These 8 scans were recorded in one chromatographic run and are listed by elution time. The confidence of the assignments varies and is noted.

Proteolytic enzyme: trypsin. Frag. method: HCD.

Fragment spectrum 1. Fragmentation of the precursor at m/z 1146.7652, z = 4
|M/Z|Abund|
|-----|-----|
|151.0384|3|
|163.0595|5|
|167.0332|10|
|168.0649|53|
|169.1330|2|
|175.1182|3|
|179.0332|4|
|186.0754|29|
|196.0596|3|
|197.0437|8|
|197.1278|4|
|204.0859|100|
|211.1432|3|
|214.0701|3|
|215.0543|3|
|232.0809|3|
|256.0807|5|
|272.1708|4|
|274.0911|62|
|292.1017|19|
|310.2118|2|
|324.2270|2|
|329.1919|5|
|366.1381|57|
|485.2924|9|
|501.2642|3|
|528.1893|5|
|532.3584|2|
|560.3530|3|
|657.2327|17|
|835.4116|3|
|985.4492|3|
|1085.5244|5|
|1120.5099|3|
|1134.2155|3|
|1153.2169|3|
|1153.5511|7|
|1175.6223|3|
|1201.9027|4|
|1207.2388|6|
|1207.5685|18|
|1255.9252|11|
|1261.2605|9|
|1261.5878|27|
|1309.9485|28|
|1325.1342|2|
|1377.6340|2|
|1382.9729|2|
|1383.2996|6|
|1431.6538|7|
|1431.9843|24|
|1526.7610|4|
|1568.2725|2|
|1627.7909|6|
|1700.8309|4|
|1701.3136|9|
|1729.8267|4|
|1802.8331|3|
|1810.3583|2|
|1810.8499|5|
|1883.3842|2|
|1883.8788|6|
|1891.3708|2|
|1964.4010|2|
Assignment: VPLLHC[Carbamidomethyl]DLINPGAQNISNC[Carbamidomethyl]TYADRPGR plus an N-glycan of composition HexNAc3Hex3Fuc1NeuAc1 (+1532.550 Da), site not determined
Certainty: 90%
Other candidates: none
Measured neutral mass: 4583.032 Da
Peaks accounted for: y1 = 175.1182 | y3 = 329.1919 | y4 = 485.2924 | b2 = 197.1278 | b3 = 310.2118 | b5 = 560.3530 | b7 = 835.4116 | b10 = 1175.6223 | a2 = 169.1330 | a5 = 532.3584 | oxonium HexNAc-2H2O = 168.0649 | oxonium HexNAc-H2O = 186.0754 | oxonium HexNAc = 204.0859 | oxonium NeuAc-H2O = 274.0911 | oxonium NeuAc = 292.1017 | oxonium HexHexNAc = 366.1381 | oxonium Hex2HexNAc = 528.1893 | oxonium HexHexNAcNeuAc = 657.2327 | Y1+++ = 1085.5244 | Y1+Fuc+++ = 1134.2155 | Y2+++ = 1153.2169 | Y2+Fuc+++ = 1201.9027 | Y3+++ = 1207.2388 | Y4+++ = 1261.2605 | Y1++ = 1627.7909 | Y3++ = 1810.3583 | Y4++ = 1891.3708 | int PL = 211.1432 | int PLL = 324.2270 | Y2+++ isotope = 1153.5511 | Y3+++ isotope = 1207.5685 | Y4+++ isotope = 1261.5878 | Y3++ isotope = 1810.8499

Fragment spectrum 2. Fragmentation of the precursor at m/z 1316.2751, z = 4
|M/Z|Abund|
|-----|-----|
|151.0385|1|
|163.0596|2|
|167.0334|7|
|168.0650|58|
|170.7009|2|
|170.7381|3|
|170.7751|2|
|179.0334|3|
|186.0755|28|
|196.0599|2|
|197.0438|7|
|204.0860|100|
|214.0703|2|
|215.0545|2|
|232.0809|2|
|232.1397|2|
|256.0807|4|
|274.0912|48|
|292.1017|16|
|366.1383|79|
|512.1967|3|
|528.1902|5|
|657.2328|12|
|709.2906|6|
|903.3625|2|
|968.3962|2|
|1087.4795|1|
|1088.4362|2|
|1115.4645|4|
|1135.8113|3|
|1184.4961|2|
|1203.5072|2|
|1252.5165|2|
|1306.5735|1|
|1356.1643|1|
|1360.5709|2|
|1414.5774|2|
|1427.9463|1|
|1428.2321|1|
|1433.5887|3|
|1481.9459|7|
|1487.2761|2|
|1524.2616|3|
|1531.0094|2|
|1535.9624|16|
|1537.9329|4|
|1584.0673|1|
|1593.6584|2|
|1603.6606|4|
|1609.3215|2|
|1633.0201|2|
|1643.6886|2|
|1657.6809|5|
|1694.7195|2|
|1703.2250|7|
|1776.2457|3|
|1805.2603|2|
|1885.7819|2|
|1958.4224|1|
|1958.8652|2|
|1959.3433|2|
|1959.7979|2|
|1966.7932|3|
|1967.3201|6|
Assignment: none found
Measured neutral mass: 5261.071 Da

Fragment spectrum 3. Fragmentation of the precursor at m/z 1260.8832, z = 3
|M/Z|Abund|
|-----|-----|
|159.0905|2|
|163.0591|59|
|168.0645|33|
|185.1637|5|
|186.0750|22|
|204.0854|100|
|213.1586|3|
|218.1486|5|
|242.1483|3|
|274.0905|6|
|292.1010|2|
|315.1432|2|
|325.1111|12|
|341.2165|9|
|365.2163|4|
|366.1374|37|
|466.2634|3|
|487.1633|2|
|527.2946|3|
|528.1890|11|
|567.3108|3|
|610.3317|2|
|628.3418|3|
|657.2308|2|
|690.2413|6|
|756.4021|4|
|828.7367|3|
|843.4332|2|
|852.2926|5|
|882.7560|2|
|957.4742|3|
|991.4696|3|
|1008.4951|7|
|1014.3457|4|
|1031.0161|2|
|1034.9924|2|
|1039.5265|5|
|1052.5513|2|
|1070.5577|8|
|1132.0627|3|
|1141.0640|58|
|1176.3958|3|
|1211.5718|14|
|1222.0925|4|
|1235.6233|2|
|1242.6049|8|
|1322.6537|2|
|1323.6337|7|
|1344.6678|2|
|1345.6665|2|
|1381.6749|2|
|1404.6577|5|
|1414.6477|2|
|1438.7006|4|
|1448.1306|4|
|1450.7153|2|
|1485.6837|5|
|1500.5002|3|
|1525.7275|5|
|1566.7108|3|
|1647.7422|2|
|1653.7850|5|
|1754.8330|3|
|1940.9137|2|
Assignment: VLQWTGASGGLPTNETTFAK carrying about 1703 Da of N-glycan of unsettled composition
Certainty: 90%
Other candidates: none
Measured neutral mass: 3779.628 Da
Peaks accounted for: y2 = 218.1486 | y3 = 365.2163 | y4 = 466.2634 | y5 = 567.3108 | y9 = 1008.4951 | y12 = 1235.6233 | y13 = 1322.6537 | y15 = 1450.7153 | b2 = 213.1586 | b3 = 341.2165 | b4 = 527.2946 | b5 = 628.3418 | b7 = 756.4021 | b8 = 843.4332 | b10 = 957.4742 | b11 = 1070.5577 | y9-NH3 = 991.4696 | b5-H2O = 610.3317 | b11-H2O = 1052.5513 | a2 = 185.1637 | oxonium HexNAc-2H2O = 168.0645 | oxonium HexNAc-H2O = 186.0750 | oxonium HexNAc = 204.0854 | oxonium HexHexNAc = 366.1374 | oxonium Hex2HexNAc = 528.1890 | Y2+++ = 828.7367 | Y3+++ = 882.7560 | Y0++ = 1039.5265 | Y1++ = 1141.0640 | Y2++ = 1242.6049 | Y3++ = 1323.6337 | Y4++ = 1404.6577 | Y5++ = 1485.6837 | int LQ = 242.1483 | int QW = 315.1432 | imm. W = 159.0905

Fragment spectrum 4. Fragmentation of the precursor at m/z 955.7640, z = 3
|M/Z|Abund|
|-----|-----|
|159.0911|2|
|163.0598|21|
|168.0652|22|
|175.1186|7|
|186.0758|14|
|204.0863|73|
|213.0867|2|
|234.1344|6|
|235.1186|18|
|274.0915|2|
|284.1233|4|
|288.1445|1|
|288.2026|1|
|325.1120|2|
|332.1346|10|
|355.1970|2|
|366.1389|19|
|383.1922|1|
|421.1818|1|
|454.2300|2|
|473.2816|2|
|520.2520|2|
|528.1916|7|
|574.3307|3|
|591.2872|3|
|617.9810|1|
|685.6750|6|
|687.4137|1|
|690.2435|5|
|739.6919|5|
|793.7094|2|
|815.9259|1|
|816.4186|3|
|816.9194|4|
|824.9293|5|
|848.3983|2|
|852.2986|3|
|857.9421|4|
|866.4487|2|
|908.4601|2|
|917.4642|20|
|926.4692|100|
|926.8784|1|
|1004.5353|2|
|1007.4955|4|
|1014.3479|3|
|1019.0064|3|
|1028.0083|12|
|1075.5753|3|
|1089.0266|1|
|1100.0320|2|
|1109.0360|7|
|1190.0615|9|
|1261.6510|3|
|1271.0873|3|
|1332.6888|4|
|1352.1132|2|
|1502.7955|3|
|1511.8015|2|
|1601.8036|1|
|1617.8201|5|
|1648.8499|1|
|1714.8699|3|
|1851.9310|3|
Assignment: HPDAVAWAN[Glycan:HexNAc2Hex5]LTNAIR
Certainty: 90%
Other candidates: none
PTMs: an N-glycan of composition HexNAc2Hex5 on N9; Measured neutral mass: 2864.270 Da
Peaks accounted for: y1 = 175.1186 | y2 = 288.2026 | y4 = 473.2816 | y5 = 574.3307 | y6 = 687.4137 | y14 = 1511.8015 | b2 = 235.1186 | b4 = 421.1818 | b5 = 520.2520 | b6 = 591.2872 | b8 = 848.3983 | b3-H2O = 332.1346 | oxonium HexNAc-2H2O = 168.0652 | oxonium HexNAc-H2O = 186.0758 | oxonium HexNAc = 204.0863 | oxonium HexHexNAc = 366.1389 | oxonium Hex2HexNAc = 528.1916 | Y1+++ = 617.9810 | Y2+++ = 685.6750 | Y3+++ = 739.6919 | Y4+++ = 793.7094 | Y0++ = 824.9293 | Y1++ = 926.4692 | Y2++ = 1028.0083 | Y3++ = 1109.0360 | Y4++ = 1190.0615 | Y5++ = 1271.0873 | Y0 = 1648.8499 | Y1 = 1851.9310 | int PD = 213.0867 | int PDA = 284.1233 | int PDAV = 383.1922 | int PDAVA = 454.2300 | imm. W = 159.0911

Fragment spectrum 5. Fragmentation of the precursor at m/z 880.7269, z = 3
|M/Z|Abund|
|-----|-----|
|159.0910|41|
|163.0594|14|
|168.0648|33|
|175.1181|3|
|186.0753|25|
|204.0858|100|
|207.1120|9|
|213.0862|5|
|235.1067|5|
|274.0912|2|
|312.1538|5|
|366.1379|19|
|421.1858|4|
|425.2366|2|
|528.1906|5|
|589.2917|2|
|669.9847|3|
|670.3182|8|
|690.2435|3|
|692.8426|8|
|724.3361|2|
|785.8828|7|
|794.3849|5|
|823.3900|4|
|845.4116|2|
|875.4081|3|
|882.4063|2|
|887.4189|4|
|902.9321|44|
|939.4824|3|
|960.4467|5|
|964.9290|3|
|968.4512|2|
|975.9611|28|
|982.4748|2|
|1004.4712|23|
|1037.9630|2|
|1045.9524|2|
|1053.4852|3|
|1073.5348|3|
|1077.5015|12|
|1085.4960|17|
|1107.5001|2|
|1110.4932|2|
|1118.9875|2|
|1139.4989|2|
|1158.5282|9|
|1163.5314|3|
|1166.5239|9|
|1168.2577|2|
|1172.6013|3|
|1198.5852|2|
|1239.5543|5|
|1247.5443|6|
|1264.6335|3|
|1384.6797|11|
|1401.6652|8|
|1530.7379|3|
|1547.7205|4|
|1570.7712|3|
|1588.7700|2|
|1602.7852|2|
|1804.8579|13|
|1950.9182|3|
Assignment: AYWPDVIHSFPNR with an N-glycan of about 1038 Da, composition not settled
Certainty: 90%
Other candidates: none
Measured neutral mass: 2639.159 Da
Peaks accounted for: y1 = 175.1181 | y12 = 1530.7379 | b2 = 235.1067 | b3 = 421.1858 | b7 = 845.4116 | b8 = 982.4748 | a2 = 207.1120 | oxonium HexNAc-2H2O = 168.0648 | oxonium HexNAc-H2O = 186.0753 | oxonium HexNAc = 204.0858 | oxonium HexHexNAc = 366.1379 | oxonium Hex2HexNAc = 528.1906 | Y2+++ = 669.9847 | Y1++ = 902.9321 | Y1+Fuc++ = 975.9611 | Y2++ = 1004.4712 | Y2+Fuc++ = 1077.5015 | Y3++ = 1085.4960 | Y4++ = 1166.5239 | Y5++ = 1247.5443 | Y1 = 1804.8579 | Y1+Fuc = 1950.9182 | int PD = 213.0862 | int PDV = 312.1538 | int PDVI = 425.2366 | imm. W = 159.0910

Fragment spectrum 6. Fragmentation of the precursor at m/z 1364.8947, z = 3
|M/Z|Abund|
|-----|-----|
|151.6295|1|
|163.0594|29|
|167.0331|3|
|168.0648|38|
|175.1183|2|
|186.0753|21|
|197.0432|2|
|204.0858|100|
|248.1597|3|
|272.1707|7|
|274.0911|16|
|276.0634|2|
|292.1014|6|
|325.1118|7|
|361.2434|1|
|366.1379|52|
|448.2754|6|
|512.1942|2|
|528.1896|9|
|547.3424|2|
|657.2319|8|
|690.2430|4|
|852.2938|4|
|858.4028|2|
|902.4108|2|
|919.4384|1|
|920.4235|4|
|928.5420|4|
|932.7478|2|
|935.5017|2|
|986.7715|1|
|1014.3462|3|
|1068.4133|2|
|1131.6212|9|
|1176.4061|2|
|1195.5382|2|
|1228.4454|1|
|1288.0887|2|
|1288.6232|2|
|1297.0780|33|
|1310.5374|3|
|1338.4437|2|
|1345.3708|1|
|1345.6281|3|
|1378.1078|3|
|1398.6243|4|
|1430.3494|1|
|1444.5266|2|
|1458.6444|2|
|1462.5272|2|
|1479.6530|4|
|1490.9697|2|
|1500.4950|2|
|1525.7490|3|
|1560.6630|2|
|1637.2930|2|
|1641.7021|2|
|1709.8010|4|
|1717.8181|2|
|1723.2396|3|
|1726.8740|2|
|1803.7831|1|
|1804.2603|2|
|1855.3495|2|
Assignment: TDC[Carbamidomethyl]DSSTTSLC[Carbamidomethyl]SFPVANVSLTK, glycosylated (about 1703 Da of glycan, composition uncertain)
Certainty: 90%
Other candidates: none
Measured neutral mass: 4091.662 Da
Peaks accounted for: y2 = 248.1597 | y3 = 361.2434 | y4 = 448.2754 | y5 = 547.3424 | y9 = 928.5420 | b10 = 1068.4133 | b11 = 1228.4454 | b13 = 1462.5272 | b13-H2O = 1444.5266 | oxonium HexNAc-2H2O = 168.0648 | oxonium HexNAc-H2O = 186.0753 | oxonium HexNAc = 204.0858 | oxonium HexHexNAc = 366.1379 | oxonium Hex2HexNAc = 528.1896 | Y2+++ = 932.7478 | Y3+++ = 986.7715 | Y0++ = 1195.5382 | Y1++ = 1297.0780 | Y2++ = 1398.6243 | Y3++ = 1479.6530 | Y4++ = 1560.6630 | Y5++ = 1641.7021 | int DC[Carbamidomethyl] = 276.0634

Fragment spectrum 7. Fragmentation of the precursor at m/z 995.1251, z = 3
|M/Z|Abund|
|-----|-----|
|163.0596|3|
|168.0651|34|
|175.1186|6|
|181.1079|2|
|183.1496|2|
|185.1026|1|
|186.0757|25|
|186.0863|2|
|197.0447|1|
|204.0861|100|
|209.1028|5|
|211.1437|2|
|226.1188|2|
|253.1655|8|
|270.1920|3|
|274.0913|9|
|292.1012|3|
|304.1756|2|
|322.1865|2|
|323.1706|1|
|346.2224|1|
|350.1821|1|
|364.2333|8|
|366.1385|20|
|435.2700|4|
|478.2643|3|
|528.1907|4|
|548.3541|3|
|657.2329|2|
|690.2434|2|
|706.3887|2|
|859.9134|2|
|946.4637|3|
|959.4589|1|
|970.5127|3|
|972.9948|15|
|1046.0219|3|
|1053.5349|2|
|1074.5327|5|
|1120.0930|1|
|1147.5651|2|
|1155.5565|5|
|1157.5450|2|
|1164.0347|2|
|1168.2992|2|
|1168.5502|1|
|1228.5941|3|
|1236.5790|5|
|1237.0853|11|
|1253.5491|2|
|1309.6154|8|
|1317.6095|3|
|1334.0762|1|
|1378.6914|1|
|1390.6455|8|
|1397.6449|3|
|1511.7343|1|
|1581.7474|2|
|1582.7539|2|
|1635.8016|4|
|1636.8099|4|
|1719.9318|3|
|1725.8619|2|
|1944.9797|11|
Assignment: LLHALGGDDFLGMLNR plus an N-glycan near 1241 Da; its composition is open
Certainty: 90%
Other candidates: none
Measured neutral mass: 2982.353 Da
Peaks accounted for: y1 = 175.1186 | b3 = 364.2333 | b4 = 435.2700 | b5 = 548.3541 | b3-H2O = 346.2224 | oxonium HexNAc-2H2O = 168.0651 | oxonium HexNAc-H2O = 186.0757 | oxonium HexNAc = 204.0861 | oxonium HexHexNAc = 366.1385 | oxonium Hex2HexNAc = 528.1907 | Y1++ = 972.9948 | Y1+Fuc++ = 1046.0219 | Y2++ = 1074.5327 | Y2+Fuc++ = 1147.5651 | Y3++ = 1155.5565 | Y4++ = 1236.5790 | Y5++ = 1317.6095 | Y1 = 1944.9797 | int HA-CO = 181.1079 | int HA = 209.1028 | int LHA = 322.1865 | Y4++ isotope = 1237.0853

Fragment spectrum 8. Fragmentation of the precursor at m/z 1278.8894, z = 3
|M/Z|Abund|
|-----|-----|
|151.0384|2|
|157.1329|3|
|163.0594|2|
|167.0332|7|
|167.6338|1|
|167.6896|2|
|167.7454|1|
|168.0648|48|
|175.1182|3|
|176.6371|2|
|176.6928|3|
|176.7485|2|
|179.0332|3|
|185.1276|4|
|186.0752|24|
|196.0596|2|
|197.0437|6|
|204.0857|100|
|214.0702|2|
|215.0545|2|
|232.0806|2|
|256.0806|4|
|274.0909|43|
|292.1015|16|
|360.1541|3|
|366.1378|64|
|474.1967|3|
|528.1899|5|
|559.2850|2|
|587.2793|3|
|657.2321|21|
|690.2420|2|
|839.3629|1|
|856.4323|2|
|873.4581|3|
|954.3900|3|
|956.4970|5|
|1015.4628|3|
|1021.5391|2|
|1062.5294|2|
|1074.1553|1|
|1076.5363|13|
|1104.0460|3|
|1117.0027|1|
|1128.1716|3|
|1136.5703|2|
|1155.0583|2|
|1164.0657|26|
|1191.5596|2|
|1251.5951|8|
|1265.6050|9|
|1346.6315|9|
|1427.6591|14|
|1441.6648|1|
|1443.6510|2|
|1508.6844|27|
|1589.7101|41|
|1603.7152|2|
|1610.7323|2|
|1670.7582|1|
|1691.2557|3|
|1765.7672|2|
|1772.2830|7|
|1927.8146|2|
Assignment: ALLPFDNLHDDPC[Carbamidomethyl]LLTNR with an N-glycan of about 1711 Da, composition not settled
Certainty: 90%
Other candidates: none
Measured neutral mass: 3833.646 Da
Peaks accounted for: y1 = 175.1182 | y7 = 873.4581 | b2 = 185.1276 | b9 = 1021.5391 | b10 = 1136.5703 | b11 = 1251.5951 | b13 = 1508.6844 | y7-NH3 = 856.4323 | a2 = 157.1329 | oxonium HexNAc-2H2O = 168.0648 | oxonium HexNAc-H2O = 186.0752 | oxonium HexNAc = 204.0857 | oxonium NeuAc-H2O = 274.0909 | oxonium NeuAc = 292.1015 | oxonium HexHexNAc = 366.1378 | oxonium Hex2HexNAc = 528.1899 | oxonium HexHexNAcNeuAc = 657.2321 | Y0++ = 1062.5294 | Y1++ = 1164.0657 | Y2++ = 1265.6050 | Y3++ = 1346.6315 | Y4++ = 1427.6591 | int PFD = 360.1541 | int PFDN = 474.1967 | int PFDNL = 587.2793